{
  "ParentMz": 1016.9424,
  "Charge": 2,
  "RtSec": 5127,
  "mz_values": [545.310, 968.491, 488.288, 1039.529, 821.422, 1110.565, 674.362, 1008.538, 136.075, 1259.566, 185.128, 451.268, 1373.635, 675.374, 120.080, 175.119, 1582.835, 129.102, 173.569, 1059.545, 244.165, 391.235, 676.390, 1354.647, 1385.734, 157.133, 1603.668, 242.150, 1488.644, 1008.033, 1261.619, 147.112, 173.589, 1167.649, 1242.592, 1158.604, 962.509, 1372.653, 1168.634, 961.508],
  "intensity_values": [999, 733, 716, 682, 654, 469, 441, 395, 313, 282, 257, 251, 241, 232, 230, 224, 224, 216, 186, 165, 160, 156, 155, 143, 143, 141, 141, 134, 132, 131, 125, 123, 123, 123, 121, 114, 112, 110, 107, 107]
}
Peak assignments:
ion	m/z
y1 +K	147.112
y3 +PF	391.235
y4 +P	488.288
y5 +G	545.310
y6 +E	674.362
y7 +F	821.422
y8 +F	968.491
y9 +A	1039.529
y10 +A	1110.565
y11 +C(+45.99)	1259.566
y13 +DN	1488.644
y14 +D	1603.668
b2 +LA	185.128
y1-H2O	129.102
a2	157.133
imm F	120.080
Candidate sequences: {"LATGSDDNC(+45.99)AAFFEGPPFK": 0.99}
Theoretical neutral mass: 2031.8706 Da | Matched intensity: 61% | Bond coverage: 13 of 18 | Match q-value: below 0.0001 | Protein: WD repeat-containing protein 1 (Wdr1, O88342) | Organism: Mus musculus | Residues whose order the peaks leave open: L1-A2, T3-S5, D7-N8, P17-F18

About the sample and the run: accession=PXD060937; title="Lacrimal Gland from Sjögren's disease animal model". The sample analysed here came from Mus musculus. The sample: material: lacrimal gland; strain: NOR/LtJ (NOD-derived); health: Sjögren's disease model (dry eye); time: 38 weeks of age; extract: urea lysate, S-Trap tryptic digest. The proteins were cleaved with trypsin. Spectra from Orbitrap Fusion ETD, fragmentation method HCD.